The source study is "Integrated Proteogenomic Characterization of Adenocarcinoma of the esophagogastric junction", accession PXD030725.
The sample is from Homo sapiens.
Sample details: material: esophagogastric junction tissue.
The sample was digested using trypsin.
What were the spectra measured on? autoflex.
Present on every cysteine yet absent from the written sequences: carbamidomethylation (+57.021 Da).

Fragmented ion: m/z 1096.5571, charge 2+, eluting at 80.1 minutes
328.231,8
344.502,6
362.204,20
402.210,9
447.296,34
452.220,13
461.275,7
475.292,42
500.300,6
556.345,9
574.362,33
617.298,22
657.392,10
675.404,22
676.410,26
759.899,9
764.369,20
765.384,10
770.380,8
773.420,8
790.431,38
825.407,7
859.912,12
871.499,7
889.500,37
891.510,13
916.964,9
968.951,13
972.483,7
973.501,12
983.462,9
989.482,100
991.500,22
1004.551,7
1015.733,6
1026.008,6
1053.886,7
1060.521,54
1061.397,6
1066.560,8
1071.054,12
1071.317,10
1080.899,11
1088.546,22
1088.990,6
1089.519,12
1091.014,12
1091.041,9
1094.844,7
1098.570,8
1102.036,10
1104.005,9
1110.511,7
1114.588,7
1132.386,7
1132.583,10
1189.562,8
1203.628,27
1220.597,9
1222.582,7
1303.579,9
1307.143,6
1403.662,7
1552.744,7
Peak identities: y3 +HVF at 402.21, y5 +SQ at 617.30, y6 +F at 764.37, y8 +PQ at 989.48, y9 +A at 1060.52, y10 +E at 1189.56, y17(2+) at 972.48, b3 +FTL at 362.20, b4 +I at 475.29, b5 +V at 574.36, b6 +T at 675.40, b7 +D at 790.43, b8 +V at 889.50, b10 +NE at 1132.58, b11 +A at 1203.63, b5-H2O at 556.35, b6-H2O at 657.39, b8-H2O at 871.50, b10-H2O at 1114.59, a4 at 447.30, SQHV internal at 452.22
Interpretation: FTLIVTDVNEAPQFSQHVF
P(correct): 99%
Modified residues: none
Calculated monoisotopic mass: 2191.0950 Da
Precursor error: +2.1 ppm
Source protein: Cadherin-17 (CDH17, Q12864)
Protein positions: 553-571
Observed mass: 2191.100 Da
Specificity: one end was not made by the enzyme
Order not fixed by the main ion series: F1-T2, P12-Q13, S15-Q16, H17-F19